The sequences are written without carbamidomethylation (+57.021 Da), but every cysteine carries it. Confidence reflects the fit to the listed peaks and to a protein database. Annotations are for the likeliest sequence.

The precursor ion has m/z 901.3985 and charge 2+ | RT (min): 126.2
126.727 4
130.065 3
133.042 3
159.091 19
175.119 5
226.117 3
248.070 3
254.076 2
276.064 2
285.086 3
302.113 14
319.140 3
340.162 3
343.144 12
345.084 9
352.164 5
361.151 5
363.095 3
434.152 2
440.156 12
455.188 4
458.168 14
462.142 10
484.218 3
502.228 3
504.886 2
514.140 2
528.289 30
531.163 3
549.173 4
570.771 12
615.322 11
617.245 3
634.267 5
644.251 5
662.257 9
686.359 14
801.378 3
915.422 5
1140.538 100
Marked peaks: 133.04 = imm(C(cam)); 159.09 = imm(W); 175.12 = y1; 226.12 = internal-PQ; 248.07 = internal-CS; 276.06 = internal-DC; 302.11 = b2; 340.16 = internal-PQN; 343.14 = internal-CSL-H2O; 345.08 = internal-DCS-H2O; 361.15 = internal-CSL; 363.10 = internal-DCS; 434.15 = a3; 455.19 = internal-PQND; 462.14 = b3; 528.29 = y4; 531.16 = b4-H2O; 549.17 = b4; 570.77 = y10(2+); 615.32 = y5; 634.27 = a5; 644.25 = b5-H2O; 662.26 = b5; 686.36 = y6; 801.38 = y7; 915.42 = y8; 1140.54 = y10
Peptide: WDCSLPQNDASPQQR
Chance of being right: 99%
Not ruled out: none
Elemental formula: C74H112N24O27S
Monoisotopic mass: 1800.7849 Da
Mass error: -1.4 ppm
Intensity explained: 83%
Bond coverage: 10 of 14
Protein match: Lipoxygenase domain-containing protein (TRIADDRAFT_63720, B3RR87)
Stretches of unproven order: W1-D2, P6-Q7, P12-Q14

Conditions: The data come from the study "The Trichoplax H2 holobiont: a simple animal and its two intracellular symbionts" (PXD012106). Sample source (organism): Trichoplax sp. H2. Sample conditions: material: whole animals. The proteins underwent trypsin digestion. How were the spectra acquired? On Q Exactive, using HCD.